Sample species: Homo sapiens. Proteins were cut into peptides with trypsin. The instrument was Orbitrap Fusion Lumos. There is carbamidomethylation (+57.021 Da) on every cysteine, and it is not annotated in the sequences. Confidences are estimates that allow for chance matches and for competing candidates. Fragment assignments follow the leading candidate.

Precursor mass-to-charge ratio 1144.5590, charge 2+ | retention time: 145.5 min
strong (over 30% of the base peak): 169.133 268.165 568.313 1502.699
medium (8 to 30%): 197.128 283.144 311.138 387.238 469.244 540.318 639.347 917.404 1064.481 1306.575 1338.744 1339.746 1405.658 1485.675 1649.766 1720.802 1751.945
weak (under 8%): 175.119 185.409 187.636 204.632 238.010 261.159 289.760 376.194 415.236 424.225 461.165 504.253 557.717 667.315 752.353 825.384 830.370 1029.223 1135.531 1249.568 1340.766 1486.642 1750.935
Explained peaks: 175.119 = y1, 376.194 = y3, 504.253 = y4, 667.315 = y5, 830.370 = y6, 917.404 = y7, 1064.481 = y8, 1135.531 = y9, 1249.568 = y10, 1306.575 = y11, 1405.658 = y12, 1502.699 = y13, 1649.766 = y14, 825.384 = y14++, 1720.802 = y15, 469.244 = b4, 568.313 = b5, 639.347 = b6, 1485.675 = y13-NH3, 540.318 = a5, 169.133 = internal PV-CO, 197.128 = internal PV, 261.159 = internal FL, 268.165 = internal PVA, 415.236 = internal PVAF
Match: (pyro)-QFLPVAFPVGNAFSYYQSNR
Estimated probability: 98%
Other possibilities: -
Formula: C109H150N26O29 | Calculated mass: 2287.1062 Da | Error: -1.2 ppm | Explained intensity: 76% | Backbone bonds with an ion: 15 of 19 | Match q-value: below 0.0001 | Organism: Homo sapiens